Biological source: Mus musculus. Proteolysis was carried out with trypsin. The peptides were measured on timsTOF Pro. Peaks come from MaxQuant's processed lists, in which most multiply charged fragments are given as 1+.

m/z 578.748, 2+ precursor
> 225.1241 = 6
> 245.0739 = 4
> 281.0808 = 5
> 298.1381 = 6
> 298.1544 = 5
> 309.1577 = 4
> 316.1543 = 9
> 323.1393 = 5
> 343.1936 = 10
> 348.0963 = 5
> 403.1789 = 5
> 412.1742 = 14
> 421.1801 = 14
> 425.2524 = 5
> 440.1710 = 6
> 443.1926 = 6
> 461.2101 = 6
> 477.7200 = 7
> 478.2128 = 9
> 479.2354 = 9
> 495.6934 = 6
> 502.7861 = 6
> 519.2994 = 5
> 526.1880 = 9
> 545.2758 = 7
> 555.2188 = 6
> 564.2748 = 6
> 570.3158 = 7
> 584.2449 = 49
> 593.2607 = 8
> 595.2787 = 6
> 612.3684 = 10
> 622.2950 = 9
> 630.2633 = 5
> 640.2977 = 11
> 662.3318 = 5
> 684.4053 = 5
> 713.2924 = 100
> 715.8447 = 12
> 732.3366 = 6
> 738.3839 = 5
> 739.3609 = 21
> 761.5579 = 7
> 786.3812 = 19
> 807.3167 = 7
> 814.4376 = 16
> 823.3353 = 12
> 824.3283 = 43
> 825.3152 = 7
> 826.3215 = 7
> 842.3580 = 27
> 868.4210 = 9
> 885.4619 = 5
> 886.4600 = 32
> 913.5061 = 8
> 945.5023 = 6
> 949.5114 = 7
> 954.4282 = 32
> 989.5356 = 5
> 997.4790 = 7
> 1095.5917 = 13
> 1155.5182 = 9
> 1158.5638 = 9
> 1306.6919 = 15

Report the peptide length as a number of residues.
The peptide is 9 residues long.

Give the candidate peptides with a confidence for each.
DSLQEYMDR [0.99]

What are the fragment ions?
298.1381 (b3-H2O), 316.1543 (b3), 403.1789 (y3-H2O), 412.1742 (y6-H2O++), 421.1801 (y3), 477.7200 (y7++), 584.2449 (y4), 713.2924 (y5), 823.3353 (y6-H2O), 824.3283 (y6-NH3), 954.4282 (y7)